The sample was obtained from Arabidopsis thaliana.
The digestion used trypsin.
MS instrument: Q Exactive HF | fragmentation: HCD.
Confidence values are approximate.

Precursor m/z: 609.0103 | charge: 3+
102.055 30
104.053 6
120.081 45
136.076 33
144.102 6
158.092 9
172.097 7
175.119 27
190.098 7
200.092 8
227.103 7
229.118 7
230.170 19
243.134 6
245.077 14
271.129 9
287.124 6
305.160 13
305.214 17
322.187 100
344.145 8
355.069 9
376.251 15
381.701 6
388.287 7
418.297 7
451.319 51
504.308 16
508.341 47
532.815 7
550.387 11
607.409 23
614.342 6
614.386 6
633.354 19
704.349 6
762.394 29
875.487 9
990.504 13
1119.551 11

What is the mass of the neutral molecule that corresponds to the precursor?
M = (m/z − 1.00728) × 3 = 1824.009 Da.

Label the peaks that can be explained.
451.319	y1
508.341	y2
607.409	y3
376.251	b1
504.308	b2
633.354	b3
762.394	b4
990.504	b6
1119.551	b7
344.145	int DEV
102.055	Imm-E
305.214	cleaved tag

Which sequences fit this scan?
(tmtpro)-AQEELDEVVGK(tmtpro) (99%)

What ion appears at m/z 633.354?
Ion b3 is the peak at m/z 633.354: the first 3 residues (AQE), charge 1+.

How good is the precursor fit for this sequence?
Error -1.9 ppm vs. calculated m/z 609.0115.

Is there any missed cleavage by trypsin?
Missed cleavages: none.

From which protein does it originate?
(thale cress) hypothetical protein (AT9943_LOCUS15366, A0A7G2EWN6), residues 340 to 350 (shared; other genes: 2).